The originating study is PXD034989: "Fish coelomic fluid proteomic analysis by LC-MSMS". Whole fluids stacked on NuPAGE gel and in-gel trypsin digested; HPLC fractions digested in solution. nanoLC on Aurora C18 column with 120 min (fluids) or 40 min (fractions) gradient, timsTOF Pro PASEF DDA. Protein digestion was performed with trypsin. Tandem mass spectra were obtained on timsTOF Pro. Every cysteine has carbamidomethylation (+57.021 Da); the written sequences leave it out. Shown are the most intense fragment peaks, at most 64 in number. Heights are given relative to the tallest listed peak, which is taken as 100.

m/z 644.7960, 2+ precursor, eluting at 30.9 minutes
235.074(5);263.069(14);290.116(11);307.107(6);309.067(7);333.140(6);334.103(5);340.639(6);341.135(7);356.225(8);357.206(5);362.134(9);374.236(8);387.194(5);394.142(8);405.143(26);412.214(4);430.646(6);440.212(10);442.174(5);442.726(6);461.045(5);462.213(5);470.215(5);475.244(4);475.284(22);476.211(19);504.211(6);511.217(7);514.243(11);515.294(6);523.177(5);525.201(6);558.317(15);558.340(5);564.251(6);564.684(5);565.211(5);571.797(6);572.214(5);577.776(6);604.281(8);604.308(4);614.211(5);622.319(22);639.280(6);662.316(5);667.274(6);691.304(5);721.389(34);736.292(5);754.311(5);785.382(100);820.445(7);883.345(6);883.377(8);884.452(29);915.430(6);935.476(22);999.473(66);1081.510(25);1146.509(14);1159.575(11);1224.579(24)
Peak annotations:
374.236	y3 +QVK
475.284	y4 +T
622.319	y5 +M[+15.9949]
785.382	y6 +Y
884.452	y7 +V
442.726	y7 2+
999.473	y8 +D
1146.509	y9 +M[+15.9949]
290.116	b3 +AAM[+15.9949]
405.143	b4 +D
504.211	b5 +V
667.274	b6 +Y
356.225	y3-H2O
357.206	y3-NH3
604.308	y5-H2O
721.389	y6-CH4SO
935.476	y8-CH4SO
440.212	b5-CH4SO
476.211	a5
639.280	a6
235.074	M[+15.9949]D-CO internal
263.069	M[+15.9949]D internal
334.103	AM[+15.9949]D internal
362.134	M[+15.9949]DV internal
511.217	VYM[+15.9949]T internal
525.201	M[+15.9949]DVY internal
Peptide call: AAM[+15.9949]DVYM[+15.9949]TQVK - very strong, 99%
Modifications: oxidation on M3 and oxidation on M7
Chemical formula: C54H89N13O19S2
Mass error: -5.0 ppm
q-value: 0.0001
Protein match: Apolipoprotein A-Ib (apoa1b, A0A8C9ZIM2)